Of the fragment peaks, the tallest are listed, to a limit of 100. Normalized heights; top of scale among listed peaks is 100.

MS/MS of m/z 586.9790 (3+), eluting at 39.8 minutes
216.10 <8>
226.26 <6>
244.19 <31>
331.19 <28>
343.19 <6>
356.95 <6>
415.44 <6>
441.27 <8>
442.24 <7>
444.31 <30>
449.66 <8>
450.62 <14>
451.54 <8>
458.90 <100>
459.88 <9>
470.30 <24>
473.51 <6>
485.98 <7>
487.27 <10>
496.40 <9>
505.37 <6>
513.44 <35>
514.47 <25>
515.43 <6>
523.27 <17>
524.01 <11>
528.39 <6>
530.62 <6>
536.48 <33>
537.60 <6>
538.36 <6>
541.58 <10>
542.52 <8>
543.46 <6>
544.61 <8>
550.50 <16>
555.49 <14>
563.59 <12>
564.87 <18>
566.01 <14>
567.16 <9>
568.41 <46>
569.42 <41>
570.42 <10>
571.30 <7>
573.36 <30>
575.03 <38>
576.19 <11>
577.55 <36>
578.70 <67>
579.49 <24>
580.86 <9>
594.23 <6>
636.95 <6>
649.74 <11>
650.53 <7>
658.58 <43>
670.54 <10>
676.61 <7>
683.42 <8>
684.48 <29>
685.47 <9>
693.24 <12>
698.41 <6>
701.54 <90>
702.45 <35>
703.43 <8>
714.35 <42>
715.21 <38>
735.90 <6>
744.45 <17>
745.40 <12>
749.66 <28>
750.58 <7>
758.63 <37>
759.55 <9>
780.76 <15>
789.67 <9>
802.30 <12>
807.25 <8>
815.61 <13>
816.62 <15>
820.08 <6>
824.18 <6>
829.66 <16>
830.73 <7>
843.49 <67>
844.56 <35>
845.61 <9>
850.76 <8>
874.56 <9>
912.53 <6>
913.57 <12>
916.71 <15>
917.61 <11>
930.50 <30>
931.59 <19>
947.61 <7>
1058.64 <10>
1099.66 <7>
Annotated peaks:
331.19	y3 +SPK
444.31	y4 +I
573.36	y5 +E
701.54	y6 +Q
415.44	y7++ +K
458.90	y8++ +S
523.27	y9++ +E
470.30	b4
714.35	b6 +DE
843.49	b7 +E
930.50	b8 +S
1058.64	b9 +K
658.58	b11++ +QE
683.42	y6-H2O
216.10	a2
244.19	y2 or b2
749.66	b13-H2O++ or y13-H2O++
758.63	y13++ or b13++
702.45	y6 iso1
844.56	b7 iso1
931.59	b8 iso1
Rank 1: RSLLDEESKQEISPK
Conf.: 0.99
Mods: none | Formula: C74H127N21O28 | Calculated monoisotopic mass: 1757.9159 Da | Precursor error: -0.4 ppm | Matched intensity: 41% | Source protein: ATP-dependent protease ATPase subunit HslU (hslU, A6QGF4) | Residues: 41-55 | Neutral mass: 1757.915 Da

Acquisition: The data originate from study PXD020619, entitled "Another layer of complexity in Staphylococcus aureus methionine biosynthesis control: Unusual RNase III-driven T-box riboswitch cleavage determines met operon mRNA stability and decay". The sample is from Staphylococcus aureus subsp. aureus str. Newman. Sample conditions: strain: Newman; material: cells; medium: chemically defined medium without methionine; treatment: methionine addition after methionine deprivation; dose: 10 mM methionine; time: 60 min after methionine addition; method: Orbitrap Elite, label-free. Proteolysis was carried out with trypsin. Fragmented using CID. Fragments were measured at unit resolution, so match them within 0.5 m/z.